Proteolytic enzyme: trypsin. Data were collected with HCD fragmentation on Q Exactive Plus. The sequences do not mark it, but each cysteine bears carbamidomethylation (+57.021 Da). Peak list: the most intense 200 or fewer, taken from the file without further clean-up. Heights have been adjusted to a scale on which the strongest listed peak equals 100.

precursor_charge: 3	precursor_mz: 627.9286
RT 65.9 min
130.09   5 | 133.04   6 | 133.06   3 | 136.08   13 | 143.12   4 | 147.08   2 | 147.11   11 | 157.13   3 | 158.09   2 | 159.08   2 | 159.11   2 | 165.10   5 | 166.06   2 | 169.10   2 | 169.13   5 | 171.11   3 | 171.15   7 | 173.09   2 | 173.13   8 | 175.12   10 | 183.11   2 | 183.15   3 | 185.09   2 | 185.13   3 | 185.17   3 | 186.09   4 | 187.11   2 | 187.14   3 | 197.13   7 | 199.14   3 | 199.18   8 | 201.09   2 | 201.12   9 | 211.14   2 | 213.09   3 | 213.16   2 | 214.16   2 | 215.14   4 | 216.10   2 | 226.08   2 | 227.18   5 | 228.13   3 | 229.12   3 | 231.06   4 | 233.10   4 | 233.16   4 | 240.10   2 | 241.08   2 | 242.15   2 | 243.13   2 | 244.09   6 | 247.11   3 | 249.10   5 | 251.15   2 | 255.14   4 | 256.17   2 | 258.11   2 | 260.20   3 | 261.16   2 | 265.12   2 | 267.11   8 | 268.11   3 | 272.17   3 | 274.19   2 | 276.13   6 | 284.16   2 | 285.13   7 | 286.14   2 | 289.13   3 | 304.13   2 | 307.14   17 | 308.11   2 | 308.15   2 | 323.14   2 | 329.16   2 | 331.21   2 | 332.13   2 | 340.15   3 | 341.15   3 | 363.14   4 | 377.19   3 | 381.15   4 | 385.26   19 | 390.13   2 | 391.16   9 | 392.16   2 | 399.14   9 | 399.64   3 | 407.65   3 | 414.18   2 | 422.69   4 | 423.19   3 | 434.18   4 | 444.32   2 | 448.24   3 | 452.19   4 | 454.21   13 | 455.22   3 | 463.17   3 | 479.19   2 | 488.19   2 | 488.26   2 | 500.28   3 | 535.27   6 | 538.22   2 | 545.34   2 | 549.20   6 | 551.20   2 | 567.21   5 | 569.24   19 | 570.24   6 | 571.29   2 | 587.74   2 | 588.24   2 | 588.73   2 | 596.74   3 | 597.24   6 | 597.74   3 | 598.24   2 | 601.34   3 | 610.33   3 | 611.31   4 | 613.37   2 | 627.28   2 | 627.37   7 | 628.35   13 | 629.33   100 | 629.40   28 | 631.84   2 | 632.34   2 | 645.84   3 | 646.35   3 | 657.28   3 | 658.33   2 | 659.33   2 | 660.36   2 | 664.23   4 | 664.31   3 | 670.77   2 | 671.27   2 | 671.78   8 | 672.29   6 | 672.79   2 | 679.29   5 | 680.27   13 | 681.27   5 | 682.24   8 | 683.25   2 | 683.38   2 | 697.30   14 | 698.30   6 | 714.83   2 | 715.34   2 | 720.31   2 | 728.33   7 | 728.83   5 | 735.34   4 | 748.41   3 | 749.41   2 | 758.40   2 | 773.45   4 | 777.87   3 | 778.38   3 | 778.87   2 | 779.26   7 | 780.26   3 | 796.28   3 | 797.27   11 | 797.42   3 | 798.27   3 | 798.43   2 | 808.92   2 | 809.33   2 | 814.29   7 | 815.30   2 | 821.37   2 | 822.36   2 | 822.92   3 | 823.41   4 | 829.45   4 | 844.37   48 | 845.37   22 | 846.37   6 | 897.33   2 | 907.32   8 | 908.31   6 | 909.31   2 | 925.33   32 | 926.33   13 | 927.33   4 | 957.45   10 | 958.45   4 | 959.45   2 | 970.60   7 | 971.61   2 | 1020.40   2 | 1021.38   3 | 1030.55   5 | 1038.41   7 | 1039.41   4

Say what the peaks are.
y1 +K 147.11
y2 +C 307.14
y3 +F 454.21
y4 +D 569.24
y5 +Q 697.30
y6 +F 844.37
y6++ 422.69
y7 +I 957.45
b2 +EH 267.11
b3 +N 381.15
b4 +A 452.19
b5 +D 567.21
b6 +D 682.24
b7 +D 797.27
b7++ 399.14
b8 +Q 925.33
b8++ 463.17
b9 +I 1038.41
y1-NH3 130.09
y2-H2O 289.13
y5-H2O 679.29
y5-NH3 680.27
y5-H2O++ 340.15
y6-NH3++ 414.18
b2-H2O 249.10
b3-H2O 363.14
b4-H2O 434.18
b5-H2O 549.20
b6-H2O 664.23
b7-H2O 779.26
b7-H2O++ 390.13
b8-H2O 907.32
b9-H2O 1020.40
b9-NH3 1021.38
a8 897.33
internal-NA-CO 158.09
internal-NA 186.09
internal-QI-CO 214.16
internal-DQ-CO 216.10
internal-DD 231.06
internal-IF-CO 233.16
internal-QI 242.15
internal-DQ 244.09
internal-IF 261.16
internal-FQ 276.13
internal-FC 308.11
internal-HNA 323.14
internal-FQD 391.16
internal-QDFC 551.20
imm(C(cam)) 133.04
y2 isotope 308.15
internal-FQD isotope 392.16
b7++ isotope 399.64
y6++ isotope 423.19
y3 isotope 455.22
y4 isotope 570.24
y5-NH3 isotope 681.27
b6 isotope 683.25
y5 isotope 698.30
b7-H2O isotope 780.26
b7 isotope 798.27
y6 isotope 845.37
y6 2nd isotope 846.37
b8 isotope 926.33
b8 2nd isotope 927.33
y7 isotope 958.45
y7 2nd isotope 959.45
b9 isotope 1039.41

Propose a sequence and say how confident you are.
{"EHNADDDQIFQDFCK": "near certain"}